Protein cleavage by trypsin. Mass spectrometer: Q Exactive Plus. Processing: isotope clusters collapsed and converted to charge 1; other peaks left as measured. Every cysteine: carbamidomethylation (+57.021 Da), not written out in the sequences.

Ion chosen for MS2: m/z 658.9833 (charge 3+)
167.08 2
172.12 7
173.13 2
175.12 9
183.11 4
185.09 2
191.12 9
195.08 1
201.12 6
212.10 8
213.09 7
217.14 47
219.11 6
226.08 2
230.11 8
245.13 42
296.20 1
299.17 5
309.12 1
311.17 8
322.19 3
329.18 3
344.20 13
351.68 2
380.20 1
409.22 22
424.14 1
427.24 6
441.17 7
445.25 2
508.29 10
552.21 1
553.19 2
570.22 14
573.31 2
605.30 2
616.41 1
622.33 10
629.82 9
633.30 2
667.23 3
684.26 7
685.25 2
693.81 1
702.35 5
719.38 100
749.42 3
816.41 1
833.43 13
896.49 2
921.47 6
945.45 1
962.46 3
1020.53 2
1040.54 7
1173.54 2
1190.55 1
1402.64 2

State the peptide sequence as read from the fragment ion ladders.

Precursor record: m/z 658.9833 | charge 3+ | neutral mass 1973.928 Da.

y ladder as read from the C-terminus, with water plus a proton (19.018) as the base:
y1 175.12: +156.10 = R
y2 322.19: +147.07 = F
y3 409.22: +87.03 = S
y4 508.29: +99.07 = V
y5 622.33: +114.04 = N
y6 719.38: +97.05 = P
y7 833.43: +114.05 = N
y8 962.46: +129.03 = E
y ion 1190.55: +228.09 = a gap (could be M + P, or N + N, in either order)
y ion 1402.64: +212.09 = a gap (could be D + P, in either order)
Step from the final y ion to the whole peptide (MH+): 572.30 = an unassigned stretch

b series, N-terminal residue first, counted from a proton (1.007):
b2 245.13: +244.12 = a gap (could be F + P, or L/I + M, in either order)
b3 344.20: +99.07 = V
b4 445.25: +101.05 = T
b5 573.31: +128.06 = Q

Sequence with mass gaps: (244.12 Da)VTQ(212.09 Da)(228.09 Da)ENPNVSFR.

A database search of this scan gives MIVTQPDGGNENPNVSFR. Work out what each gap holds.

MI weighs 244.125, for the gap of 244.12.
PD weighs 212.080, for the gap of 212.09.
GGN weighs 228.086, for the gap of 228.09.
Its calculated mass is 1973.927 Da, and the precursor gives 1973.928.

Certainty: 99%
Assignments:
mz,ion
175.12,y(1)
322.19,y(2)
409.22,y(3)
508.29,y(4)
622.33,y(5)
719.38,y(6)
833.43,y(7)
962.46,y(8)
1190.55,y(11)
1402.64,y(13)
245.13,b(2)
344.20,b(3)
445.25,b(4)
573.31,b(5)
605.30,y(5)-NH3
351.68,y(6)-NH3++
816.41,y(7)-NH3
945.45,y(8)-NH3
1173.54,y(11)-NH3
427.24,b(4)-H2O
217.14,a(2)
173.13,internal VT-CO
183.11,internal VT-H2O
185.09,internal PD-CO
201.12,internal VT
212.10,internal NP
213.09,internal PD
230.11,internal TQ
311.17,internal PNV
329.18,internal VTQ
441.17,internal PDGGN
570.22,internal PDGGNE